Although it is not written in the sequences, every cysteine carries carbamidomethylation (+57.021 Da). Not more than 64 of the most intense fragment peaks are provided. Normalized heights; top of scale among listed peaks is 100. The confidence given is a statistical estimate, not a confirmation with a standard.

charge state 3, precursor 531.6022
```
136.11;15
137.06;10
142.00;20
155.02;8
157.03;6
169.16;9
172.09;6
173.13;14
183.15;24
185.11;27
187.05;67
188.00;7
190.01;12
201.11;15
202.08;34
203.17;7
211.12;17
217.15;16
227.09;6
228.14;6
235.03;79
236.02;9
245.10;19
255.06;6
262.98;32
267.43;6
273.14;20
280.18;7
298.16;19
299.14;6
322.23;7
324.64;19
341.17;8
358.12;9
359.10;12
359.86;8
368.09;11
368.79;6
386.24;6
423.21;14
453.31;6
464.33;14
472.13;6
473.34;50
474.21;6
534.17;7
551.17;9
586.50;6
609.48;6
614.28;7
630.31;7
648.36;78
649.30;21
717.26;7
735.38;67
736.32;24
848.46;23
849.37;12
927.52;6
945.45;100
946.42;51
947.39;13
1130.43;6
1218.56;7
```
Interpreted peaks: y1 185.11, y2 322.23, y3 423.21, y4 551.17, y5 648.36, y6 735.38, y6^2 368.09, y7 848.46, y12^2 609.48, b2 262.98, y4-NH3 534.17, b2-H2O 245.10, b3-H2O 358.12, a2 235.03, b7^2 or y5^2 324.64, b10-H2O^2 or y8-H2O^2 464.33, b10^2 or y8^2 473.34, b10 or y8 945.45, y5 M+1 649.30, y6 M+1 736.32, y7 M+1 849.37
Ranking: {"MMLSGGAPLSPQTHR[Label:13C(6)15N(4)]": "near certain, 99%"}
PTMs: a heavy SILAC label on R15; Calculated mass: 1591.7838 Da; Share of listed intensity explained: 54%; Cleavages seen: 9 of 14; From protein: Long-chain-fatty-acid--CoA ligase 4 (ACSL4, O60488); Protein positions: 438-452; Organism: Homo sapiens; Observed mass: 1591.785 Da

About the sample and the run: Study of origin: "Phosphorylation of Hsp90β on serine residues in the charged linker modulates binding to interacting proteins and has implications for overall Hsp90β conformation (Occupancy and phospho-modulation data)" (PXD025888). The sample was sourced from Homo sapiens. Spectra were acquired on Orbitrap Fusion. MS2 resolution: low (0.5 m/z tolerance).